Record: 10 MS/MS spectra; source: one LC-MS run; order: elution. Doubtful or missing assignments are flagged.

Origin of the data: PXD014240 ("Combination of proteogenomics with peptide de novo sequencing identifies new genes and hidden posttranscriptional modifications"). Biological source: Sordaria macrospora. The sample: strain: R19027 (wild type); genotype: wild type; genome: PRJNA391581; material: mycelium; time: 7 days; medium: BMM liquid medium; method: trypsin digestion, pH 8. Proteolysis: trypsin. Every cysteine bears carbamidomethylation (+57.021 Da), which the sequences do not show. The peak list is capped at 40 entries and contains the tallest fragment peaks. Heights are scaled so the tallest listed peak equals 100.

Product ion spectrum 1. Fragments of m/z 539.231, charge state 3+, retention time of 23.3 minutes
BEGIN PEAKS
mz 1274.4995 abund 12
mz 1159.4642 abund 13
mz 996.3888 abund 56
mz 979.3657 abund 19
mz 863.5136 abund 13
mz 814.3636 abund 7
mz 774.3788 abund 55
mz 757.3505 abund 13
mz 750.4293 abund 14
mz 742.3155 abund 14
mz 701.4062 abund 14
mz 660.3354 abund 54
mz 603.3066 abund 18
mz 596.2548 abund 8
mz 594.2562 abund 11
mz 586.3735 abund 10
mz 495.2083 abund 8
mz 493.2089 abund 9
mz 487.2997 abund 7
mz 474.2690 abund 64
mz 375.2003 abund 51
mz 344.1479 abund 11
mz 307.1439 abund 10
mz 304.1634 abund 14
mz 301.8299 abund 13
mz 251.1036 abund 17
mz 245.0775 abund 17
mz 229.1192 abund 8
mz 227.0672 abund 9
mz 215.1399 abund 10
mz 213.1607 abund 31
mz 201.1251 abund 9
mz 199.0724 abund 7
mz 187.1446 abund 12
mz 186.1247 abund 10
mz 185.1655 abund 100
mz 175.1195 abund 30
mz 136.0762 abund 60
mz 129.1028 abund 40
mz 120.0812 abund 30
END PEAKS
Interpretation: unidentified

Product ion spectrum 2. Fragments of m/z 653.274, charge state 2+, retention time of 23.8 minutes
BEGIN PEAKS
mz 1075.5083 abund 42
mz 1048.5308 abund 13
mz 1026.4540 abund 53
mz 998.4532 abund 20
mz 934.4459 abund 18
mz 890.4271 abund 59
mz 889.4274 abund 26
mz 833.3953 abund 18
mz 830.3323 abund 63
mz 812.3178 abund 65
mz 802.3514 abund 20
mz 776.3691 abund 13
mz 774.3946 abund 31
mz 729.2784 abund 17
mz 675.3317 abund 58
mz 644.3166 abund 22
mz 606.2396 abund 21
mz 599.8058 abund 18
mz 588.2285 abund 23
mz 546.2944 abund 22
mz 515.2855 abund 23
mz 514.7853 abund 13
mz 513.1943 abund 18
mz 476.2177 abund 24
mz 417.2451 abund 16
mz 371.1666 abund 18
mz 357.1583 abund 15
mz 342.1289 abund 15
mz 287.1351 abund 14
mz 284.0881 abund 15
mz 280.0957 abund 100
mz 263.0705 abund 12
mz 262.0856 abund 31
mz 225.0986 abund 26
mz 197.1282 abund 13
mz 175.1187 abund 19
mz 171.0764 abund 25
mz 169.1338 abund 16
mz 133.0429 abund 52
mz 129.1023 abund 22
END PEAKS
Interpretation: no confident match

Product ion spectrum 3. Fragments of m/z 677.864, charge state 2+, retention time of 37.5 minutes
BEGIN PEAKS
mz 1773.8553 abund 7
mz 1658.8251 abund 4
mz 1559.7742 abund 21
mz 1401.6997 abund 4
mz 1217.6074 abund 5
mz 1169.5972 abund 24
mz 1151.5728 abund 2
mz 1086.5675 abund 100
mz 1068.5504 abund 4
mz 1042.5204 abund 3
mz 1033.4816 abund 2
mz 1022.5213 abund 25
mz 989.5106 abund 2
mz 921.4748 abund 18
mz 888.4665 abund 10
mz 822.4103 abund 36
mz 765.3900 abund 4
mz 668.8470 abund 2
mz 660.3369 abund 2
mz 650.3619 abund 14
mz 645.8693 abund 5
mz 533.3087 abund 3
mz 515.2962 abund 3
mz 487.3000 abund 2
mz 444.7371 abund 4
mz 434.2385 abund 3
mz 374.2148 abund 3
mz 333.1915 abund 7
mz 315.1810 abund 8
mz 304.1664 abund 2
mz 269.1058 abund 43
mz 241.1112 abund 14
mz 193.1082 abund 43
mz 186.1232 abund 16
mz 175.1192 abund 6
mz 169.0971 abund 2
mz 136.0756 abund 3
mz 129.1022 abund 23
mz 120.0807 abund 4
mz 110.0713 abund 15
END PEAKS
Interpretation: unidentified

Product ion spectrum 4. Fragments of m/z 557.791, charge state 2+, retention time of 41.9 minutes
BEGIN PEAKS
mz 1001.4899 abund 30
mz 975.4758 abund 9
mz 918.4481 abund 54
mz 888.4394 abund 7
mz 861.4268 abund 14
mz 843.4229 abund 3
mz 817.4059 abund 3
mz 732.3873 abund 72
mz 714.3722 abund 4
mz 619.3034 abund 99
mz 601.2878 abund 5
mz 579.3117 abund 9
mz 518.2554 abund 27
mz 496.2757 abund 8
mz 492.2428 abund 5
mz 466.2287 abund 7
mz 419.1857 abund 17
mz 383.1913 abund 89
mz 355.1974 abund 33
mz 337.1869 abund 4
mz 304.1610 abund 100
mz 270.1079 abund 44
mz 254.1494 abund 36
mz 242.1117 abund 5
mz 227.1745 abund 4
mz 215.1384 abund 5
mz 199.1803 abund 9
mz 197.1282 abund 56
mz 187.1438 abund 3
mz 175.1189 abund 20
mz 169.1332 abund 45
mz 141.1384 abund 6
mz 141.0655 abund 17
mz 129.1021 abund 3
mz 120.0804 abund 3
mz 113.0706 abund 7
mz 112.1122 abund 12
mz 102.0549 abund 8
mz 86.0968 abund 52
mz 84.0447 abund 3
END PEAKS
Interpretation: PSLTTPVEDR
Estimated probability: 0.20
Alternatives: PSLTPTVEDR, 0.20; something unlisted, 0.60
The order of two neighbouring residues is in doubt.
What each peak is (first sequence): immonium E-H2O 84.0447 | immonium L/I 86.0968 | immonium E 102.0549 | y1 175.1189 | y3 419.1857 | y4 518.2554 | b6-H2O 579.3117 | y7 817.4059

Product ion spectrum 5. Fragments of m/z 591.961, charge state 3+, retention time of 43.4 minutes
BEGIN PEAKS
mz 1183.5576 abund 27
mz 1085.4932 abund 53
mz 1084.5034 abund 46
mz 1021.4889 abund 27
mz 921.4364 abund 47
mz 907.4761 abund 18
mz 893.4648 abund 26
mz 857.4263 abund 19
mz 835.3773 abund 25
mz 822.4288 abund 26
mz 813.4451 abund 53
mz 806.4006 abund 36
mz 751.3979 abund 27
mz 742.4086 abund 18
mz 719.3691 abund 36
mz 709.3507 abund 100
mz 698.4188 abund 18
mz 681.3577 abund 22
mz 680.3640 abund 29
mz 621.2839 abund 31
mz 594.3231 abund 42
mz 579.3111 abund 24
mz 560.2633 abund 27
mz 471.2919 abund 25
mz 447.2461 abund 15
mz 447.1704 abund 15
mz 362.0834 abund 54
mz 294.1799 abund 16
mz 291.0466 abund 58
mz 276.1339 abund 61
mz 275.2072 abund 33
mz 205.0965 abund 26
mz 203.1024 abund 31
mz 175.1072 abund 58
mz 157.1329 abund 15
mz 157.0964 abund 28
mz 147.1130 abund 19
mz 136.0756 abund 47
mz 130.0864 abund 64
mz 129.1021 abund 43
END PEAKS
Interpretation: no peptide assigned
Seems to contain ions of: KYDVDVDTSATGEVFK, 3+, precursor 591.96. Ions: y1 147.1130 | y2 294.1799 | y5 579.3111 | b5 621.2839 | y6 680.3640 | y7 751.3979 | b7 835.3773

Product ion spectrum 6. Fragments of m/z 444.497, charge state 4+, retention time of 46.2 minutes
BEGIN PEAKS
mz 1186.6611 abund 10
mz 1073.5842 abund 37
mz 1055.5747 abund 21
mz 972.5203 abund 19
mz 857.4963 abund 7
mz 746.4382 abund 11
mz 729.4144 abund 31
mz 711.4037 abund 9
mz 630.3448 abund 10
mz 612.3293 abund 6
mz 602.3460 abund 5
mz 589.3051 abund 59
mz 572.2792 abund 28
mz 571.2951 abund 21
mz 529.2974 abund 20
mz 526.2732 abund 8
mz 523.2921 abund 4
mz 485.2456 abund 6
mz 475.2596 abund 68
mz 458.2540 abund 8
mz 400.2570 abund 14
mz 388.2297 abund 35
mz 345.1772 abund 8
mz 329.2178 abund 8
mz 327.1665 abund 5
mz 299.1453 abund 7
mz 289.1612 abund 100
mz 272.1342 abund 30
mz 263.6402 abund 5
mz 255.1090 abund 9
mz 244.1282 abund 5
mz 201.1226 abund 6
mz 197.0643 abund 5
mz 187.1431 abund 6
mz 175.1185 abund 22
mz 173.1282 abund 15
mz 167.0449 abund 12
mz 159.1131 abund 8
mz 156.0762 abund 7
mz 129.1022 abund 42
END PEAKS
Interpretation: no confident match

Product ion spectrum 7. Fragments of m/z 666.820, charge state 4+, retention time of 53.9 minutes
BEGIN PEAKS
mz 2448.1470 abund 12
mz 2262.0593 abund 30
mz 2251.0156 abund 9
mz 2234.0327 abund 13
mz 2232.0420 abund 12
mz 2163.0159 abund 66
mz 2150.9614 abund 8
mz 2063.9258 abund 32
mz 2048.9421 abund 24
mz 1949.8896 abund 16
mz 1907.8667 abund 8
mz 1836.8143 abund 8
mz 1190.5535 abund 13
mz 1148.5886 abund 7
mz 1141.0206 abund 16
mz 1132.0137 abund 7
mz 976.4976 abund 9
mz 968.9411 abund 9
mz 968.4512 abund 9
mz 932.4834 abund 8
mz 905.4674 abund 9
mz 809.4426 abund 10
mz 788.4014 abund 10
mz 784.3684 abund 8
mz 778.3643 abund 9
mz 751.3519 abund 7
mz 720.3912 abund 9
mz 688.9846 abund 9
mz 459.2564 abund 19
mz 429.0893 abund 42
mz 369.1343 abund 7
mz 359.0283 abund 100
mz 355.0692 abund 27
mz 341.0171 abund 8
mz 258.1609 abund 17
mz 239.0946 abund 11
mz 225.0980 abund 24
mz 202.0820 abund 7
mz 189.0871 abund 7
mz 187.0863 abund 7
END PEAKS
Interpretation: unidentified

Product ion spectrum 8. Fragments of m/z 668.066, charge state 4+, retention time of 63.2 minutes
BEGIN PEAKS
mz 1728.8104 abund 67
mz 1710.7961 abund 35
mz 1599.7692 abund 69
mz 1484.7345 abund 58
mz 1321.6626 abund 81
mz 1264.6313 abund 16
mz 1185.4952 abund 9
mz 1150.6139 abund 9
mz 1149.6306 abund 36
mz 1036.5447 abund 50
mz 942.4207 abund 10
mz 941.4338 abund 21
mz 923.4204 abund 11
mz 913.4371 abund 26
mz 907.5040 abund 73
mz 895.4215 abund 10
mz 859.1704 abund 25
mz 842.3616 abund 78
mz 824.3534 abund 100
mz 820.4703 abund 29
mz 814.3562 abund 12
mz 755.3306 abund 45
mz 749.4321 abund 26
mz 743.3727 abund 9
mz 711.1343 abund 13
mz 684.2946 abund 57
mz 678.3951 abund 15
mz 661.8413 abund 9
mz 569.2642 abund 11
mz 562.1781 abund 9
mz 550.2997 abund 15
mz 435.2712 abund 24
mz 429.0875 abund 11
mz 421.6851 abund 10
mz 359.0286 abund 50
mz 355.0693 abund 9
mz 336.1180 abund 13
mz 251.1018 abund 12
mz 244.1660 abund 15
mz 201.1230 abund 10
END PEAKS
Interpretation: unassigned

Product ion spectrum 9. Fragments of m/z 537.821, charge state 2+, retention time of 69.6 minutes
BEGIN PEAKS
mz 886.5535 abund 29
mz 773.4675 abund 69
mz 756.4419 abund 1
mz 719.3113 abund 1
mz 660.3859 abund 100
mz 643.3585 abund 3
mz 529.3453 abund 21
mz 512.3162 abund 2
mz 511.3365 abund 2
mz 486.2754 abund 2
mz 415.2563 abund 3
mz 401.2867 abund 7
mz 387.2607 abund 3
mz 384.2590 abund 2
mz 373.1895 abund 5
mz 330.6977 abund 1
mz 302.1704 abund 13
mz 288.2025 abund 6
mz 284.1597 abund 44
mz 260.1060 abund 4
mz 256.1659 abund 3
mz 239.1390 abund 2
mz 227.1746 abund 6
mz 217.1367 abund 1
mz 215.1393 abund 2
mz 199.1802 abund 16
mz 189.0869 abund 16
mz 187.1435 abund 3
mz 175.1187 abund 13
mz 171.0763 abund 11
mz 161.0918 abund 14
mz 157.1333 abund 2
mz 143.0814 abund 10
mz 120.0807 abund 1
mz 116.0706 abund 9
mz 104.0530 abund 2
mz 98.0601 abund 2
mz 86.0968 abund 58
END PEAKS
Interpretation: unassigned

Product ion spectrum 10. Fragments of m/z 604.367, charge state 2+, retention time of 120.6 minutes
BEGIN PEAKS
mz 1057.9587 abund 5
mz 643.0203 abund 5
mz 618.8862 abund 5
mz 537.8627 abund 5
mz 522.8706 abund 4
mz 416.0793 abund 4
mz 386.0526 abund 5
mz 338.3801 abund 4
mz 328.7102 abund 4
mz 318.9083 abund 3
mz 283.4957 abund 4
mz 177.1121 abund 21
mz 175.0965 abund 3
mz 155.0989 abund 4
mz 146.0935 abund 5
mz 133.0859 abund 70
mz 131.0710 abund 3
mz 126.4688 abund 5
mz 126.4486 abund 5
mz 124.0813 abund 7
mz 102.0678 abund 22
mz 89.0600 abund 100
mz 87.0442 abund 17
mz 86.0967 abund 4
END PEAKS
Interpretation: unidentified